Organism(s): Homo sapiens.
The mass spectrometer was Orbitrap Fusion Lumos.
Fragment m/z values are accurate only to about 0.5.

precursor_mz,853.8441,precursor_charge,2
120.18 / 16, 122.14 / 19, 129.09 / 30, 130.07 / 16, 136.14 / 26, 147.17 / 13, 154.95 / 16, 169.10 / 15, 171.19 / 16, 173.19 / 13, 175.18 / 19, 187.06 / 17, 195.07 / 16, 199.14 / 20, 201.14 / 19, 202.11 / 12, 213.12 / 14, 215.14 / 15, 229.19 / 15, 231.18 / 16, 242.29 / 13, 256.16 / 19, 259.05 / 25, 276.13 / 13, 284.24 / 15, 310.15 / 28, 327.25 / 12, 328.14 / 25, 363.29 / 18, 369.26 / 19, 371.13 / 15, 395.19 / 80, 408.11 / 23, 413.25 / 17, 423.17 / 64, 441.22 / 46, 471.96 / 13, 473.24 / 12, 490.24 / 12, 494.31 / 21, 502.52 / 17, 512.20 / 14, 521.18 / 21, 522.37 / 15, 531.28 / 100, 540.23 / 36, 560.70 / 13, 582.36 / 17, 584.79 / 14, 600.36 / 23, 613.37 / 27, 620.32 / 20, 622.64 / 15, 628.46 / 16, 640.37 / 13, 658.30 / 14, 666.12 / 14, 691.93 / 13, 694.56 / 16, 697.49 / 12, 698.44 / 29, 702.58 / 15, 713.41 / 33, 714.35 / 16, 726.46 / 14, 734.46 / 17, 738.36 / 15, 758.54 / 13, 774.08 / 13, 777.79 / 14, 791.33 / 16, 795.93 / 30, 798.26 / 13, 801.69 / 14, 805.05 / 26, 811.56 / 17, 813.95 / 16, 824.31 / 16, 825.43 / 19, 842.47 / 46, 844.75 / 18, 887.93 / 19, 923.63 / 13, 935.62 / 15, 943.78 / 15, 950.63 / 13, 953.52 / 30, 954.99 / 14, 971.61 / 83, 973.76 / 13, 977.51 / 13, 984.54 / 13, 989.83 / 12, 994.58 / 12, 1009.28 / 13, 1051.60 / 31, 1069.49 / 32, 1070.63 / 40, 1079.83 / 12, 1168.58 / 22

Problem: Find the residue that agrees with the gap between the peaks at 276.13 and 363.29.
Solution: The gap comes to 87.16. The residue that fits is serine (S), residue mass 87.03.

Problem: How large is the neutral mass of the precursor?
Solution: The m/z less the proton mass (1.00728), all multiplied by 2, is 1705.674 Da.

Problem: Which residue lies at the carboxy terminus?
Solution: Lysine, K.

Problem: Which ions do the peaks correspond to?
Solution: 531.28 y5, 971.61 y9-H3PO4, 441.22 b4-H3PO4, 842.47 y8-H3PO4, 1070.63 y10-H3PO4, 540.23 b5-H3PO4, 713.41 y7-H3PO4, 1069.49 y9, 129.09 y1-H2O, 698.44 y6, 805.05 precursor-H3PO4^2, 328.14 b3-H3PO4, 259.05 b2, 408.11 b3-H2O, 600.36 y6-H3PO4, 1168.58 y10, 521.18 b4-H2O, 620.32 b5-H2O, 363.29 y3, 231.18 a2, 714.35 y7-H3PO4 13C, 584.79 y10^2, 147.17 y1, 276.13 y2

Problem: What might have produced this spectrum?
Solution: EES(ph)LVEELS(ph)PASEK - 99%

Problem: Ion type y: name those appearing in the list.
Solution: y1, y2, y3, y5, y6, y9 and y10.

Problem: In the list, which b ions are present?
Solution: b2.

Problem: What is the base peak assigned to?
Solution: The peak at m/z 531.28 is y5: the last 5 residues (PASEK), charge 1+.